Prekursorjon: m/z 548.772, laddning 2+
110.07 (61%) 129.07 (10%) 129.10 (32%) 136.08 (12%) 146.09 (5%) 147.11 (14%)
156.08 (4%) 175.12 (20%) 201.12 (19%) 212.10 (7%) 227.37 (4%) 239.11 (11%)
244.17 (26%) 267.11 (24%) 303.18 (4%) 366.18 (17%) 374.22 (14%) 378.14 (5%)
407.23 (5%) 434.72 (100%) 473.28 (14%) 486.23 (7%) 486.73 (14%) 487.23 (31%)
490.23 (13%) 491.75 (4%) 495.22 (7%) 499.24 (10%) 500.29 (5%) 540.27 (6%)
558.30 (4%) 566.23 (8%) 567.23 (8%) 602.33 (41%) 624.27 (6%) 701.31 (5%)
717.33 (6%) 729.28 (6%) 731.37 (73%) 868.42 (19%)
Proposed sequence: VEHEEVAQR - almost certain, 99%
Cleavages seen: 8 of 8 | Protein's organism: Homo sapiens | Termini: one end was not made by the enzyme
Labelled peaks:
- imm(H), 110.07
- y1, 175.12
- a2, 201.12
- internal EH-CO, 239.11
- internal EH, 267.11
- y2, 303.18
- b3, 366.18
- y3, 374.22
- y7++, 434.72
- y4, 473.28
- y8-H2O++, 490.23
- b4, 495.22
- y8++, 499.24
- y5, 602.33
- b5, 624.27
- y6, 731.37
- y7, 868.42

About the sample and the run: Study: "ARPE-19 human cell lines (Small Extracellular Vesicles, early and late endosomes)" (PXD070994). This one is from Homo sapiens. Recorded for this sample: strain: ARPE-19; material: late endosomes; genotype: wild type. The digesting enzyme was trypsin. Data were collected on Q Exactive HF.